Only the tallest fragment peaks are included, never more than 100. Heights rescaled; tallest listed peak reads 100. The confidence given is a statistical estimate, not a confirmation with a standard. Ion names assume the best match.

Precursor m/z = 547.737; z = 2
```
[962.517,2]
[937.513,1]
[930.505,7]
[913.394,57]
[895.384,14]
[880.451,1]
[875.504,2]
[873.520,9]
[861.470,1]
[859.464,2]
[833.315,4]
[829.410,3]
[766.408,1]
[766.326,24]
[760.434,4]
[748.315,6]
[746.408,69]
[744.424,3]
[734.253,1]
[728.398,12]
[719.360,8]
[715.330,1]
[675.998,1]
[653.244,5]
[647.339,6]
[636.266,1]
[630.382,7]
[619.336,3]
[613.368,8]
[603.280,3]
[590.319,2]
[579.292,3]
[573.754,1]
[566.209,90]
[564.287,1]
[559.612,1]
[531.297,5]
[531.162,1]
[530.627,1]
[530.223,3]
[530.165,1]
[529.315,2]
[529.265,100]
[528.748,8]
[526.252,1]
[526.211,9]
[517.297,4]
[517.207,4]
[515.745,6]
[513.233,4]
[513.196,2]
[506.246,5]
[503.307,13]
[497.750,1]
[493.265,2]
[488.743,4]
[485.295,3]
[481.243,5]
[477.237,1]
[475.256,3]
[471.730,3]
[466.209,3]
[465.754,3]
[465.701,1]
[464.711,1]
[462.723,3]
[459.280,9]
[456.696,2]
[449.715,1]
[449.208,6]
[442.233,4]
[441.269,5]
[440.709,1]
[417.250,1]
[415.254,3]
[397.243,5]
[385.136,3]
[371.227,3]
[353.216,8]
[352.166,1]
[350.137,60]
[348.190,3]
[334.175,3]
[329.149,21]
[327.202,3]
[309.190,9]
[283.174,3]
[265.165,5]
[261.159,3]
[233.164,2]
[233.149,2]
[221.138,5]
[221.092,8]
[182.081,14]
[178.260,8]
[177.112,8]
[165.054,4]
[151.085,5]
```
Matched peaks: 182.081 is y1, 233.164 is internal LF-CO, 261.159 is internal LF, 329.149 is y2, 348.190 is internal SLF, 442.233 is y3, 477.237 is internal ESLF, 529.265 is y4, 566.209 is b5, 653.244 is b6, 715.330 is y6, 748.315 is b7-H2O, 766.326 is b7, 895.384 is b8-H2O, 913.394 is b8
Proposed peptide: YSEGESLFY
Confidence: 99%
Other possibilities: none in contention
Mods: none; Share of listed intensity explained: 44%; Cleavages seen: 5 of 8; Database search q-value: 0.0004; From protein: Vacuolar protein sorting-associated protein 41 homolog (VPS41, P49754); Species: Homo sapiens; Precursor neutral mass: 1093.459 Da; Residues the ladder does not order: Y1-E3, G4-E5

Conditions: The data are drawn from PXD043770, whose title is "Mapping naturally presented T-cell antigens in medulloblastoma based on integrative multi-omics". Source organism: Homo sapiens. Tissue lysed in CHAPS buffer; HLA-I (W6/32) and HLA-II (Tü39/L243) immunoaffinity purification, TFA elution, ultrafiltration; some ZipTip C18 desalted, others direct injection; label-free DDA on Orbitrap Fusion Lumos. Conditions of this sample: material: brain tumor tissue; clinical group: medulloblastoma; extract: HLA class I immunoprecipitation (W6/32). The experiment did not involve protease digestion of the sample. Note that the data were acquired on Orbitrap Fusion Lumos with CID fragmentation.